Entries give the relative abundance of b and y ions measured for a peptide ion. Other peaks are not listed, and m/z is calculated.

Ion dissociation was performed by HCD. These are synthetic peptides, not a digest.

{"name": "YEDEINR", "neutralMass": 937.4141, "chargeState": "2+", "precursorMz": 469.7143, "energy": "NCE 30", "ions": [[175.119, 7, "y1"], [289.162, 8, "y2"], [293.113, 15, "b2"], [402.246, 13, "y3"], [408.140, 4, "b3"], [531.289, 20, "y4"], [646.315, 100, "y5"], [775.358, 47, "y6"]]}

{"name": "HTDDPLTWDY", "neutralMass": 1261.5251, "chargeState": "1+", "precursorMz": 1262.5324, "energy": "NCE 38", "ions": [[239.114, 62, "b2"], [297.108, 3, "y2"], [354.141, 22, "b3"], [469.168, 100, "b4"], [566.221, 10, "b5"], [679.305, 11, "b6"]]}

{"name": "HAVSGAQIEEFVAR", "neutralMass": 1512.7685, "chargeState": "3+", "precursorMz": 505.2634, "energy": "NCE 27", "ions": [[175.119, 10, "y1"], [209.103, 5, "b2"], [246.156, 22, "y2"], [246.650, 4, "y4^2"], [262.135, 20, "b6^2"], [308.172, 5, "b3"], [326.164, 23, "b7^2"], [345.224, 19, "y3"], [375.693, 2, "y6^2"], [382.706, 14, "b8^2"], [395.204, 3, "b4"], [432.235, 8, "y7^2"], [447.227, 7, "b9^2"], [452.225, 28, "b5"], [492.293, 43, "y4"], [496.264, 5, "y8^2"], [511.749, 3, "b10^2"], [523.262, 55, "b6"], [621.336, 68, "y5"], [651.321, 100, "b7"], [750.378, 76, "y6"], [764.405, 14, "b8"], [863.462, 29, "y7"], [893.448, 3, "b9"], [1022.490, 3, "b10"]]}

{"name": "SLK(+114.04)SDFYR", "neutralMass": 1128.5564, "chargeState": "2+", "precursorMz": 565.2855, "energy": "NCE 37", "ions": [[175.119, 17, "y1"], [201.123, 6, "b2"], [338.182, 7, "y2"], [443.261, 15, "b3"], [465.227, 4, "y6^2"], [485.251, 40, "y3"], [521.769, 1, "y7^2"], [600.278, 21, "y4"], [687.310, 100, "y5"], [929.448, 52, "y6"]]}

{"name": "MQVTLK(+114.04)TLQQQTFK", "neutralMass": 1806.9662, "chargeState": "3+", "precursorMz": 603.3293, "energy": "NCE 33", "ions": [[147.113, 30, "y1"], [260.106, 100, "b2"], [294.181, 25, "y2"], [359.175, 10, "b3"], [395.229, 21, "y3"], [523.287, 25, "y4"], [618.341, 21, "y9^2"], [651.346, 37, "y5"], [779.405, 62, "y6"], [892.489, 54, "y7"], [993.536, 84, "y8"], [1235.674, 31, "y9"]]}

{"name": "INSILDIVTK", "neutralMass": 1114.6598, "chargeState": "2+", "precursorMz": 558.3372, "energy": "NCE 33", "ions": [[147.113, 7, "y1"], [228.134, 55, "b2"], [248.160, 26, "y2"], [315.166, 45, "b3"], [347.229, 21, "y3"], [401.258, 1, "y7^2"], [428.250, 5, "b4"], [460.313, 21, "y4"], [575.340, 27, "y5"], [656.361, 4, "b6"], [688.424, 100, "y6"], [801.508, 35, "y7"], [888.540, 85, "y8"], [1002.583, 41, "y9"]]}